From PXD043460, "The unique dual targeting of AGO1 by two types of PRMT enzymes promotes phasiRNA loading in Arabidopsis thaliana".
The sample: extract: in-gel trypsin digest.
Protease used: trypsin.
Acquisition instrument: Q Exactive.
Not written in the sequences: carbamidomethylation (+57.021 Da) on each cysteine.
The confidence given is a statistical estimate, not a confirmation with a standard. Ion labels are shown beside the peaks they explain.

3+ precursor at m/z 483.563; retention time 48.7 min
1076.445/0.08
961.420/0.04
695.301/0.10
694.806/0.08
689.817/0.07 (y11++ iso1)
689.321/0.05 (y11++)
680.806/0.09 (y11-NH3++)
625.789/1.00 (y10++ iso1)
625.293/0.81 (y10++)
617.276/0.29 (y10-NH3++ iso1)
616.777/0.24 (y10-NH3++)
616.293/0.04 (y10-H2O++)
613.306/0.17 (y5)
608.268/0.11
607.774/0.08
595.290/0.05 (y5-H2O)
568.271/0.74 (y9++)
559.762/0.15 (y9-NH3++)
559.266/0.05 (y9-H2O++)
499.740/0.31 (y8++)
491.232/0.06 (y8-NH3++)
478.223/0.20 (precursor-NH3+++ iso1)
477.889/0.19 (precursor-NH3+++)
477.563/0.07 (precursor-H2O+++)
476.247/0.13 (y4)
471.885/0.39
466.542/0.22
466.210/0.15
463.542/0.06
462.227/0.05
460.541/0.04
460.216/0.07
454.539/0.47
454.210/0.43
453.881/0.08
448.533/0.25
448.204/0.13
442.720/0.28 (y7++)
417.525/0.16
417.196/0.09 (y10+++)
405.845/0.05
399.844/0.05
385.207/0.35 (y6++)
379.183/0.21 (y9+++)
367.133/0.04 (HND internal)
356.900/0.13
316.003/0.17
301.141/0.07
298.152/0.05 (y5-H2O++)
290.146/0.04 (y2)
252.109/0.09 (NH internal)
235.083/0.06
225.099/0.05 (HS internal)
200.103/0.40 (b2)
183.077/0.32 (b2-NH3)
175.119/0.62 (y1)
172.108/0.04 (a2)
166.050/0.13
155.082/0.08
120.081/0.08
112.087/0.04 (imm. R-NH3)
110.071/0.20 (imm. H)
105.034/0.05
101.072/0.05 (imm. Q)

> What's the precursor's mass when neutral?
Subtract 1.00728 from the m/z and multiply the result by 3: 1447.667 Da.

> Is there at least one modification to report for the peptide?
None.

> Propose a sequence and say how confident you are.
AQNHNDRHSVDR, high